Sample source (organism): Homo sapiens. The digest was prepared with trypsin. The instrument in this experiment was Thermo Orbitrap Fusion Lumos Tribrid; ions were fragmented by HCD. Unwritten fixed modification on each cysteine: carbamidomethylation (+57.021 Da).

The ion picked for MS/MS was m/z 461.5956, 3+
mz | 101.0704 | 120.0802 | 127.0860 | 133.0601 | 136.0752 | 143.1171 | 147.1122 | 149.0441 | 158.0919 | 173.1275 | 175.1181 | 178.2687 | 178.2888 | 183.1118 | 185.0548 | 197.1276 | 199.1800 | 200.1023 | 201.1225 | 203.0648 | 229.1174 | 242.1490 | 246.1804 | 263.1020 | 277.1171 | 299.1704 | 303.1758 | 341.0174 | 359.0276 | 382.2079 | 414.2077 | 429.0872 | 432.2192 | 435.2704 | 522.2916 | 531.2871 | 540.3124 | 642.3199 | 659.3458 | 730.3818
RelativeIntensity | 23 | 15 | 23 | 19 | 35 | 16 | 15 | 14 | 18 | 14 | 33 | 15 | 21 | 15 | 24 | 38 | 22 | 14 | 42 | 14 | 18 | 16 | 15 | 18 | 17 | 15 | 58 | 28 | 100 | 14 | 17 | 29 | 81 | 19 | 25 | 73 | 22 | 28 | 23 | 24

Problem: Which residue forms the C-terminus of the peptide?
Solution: It is arginine (R).

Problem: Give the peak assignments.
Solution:
mz,ion
175.12,y1 +R
303.18,y3 +AG
432.22,y4 +E
531.29,y5 +V
659.35,y6 +Q
730.38,y7 +A
540.31,b5
158.09,y1-NH3
414.21,y4-H2O
642.32,y6-NH3
199.18,a2
242.15,internal-GLA
299.17,internal-QGL
101.07,immonium Q

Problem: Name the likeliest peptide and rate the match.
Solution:
#1 LLQQGLAQVEAGR (prob. 99%)

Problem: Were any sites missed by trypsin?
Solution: Zero missed sites.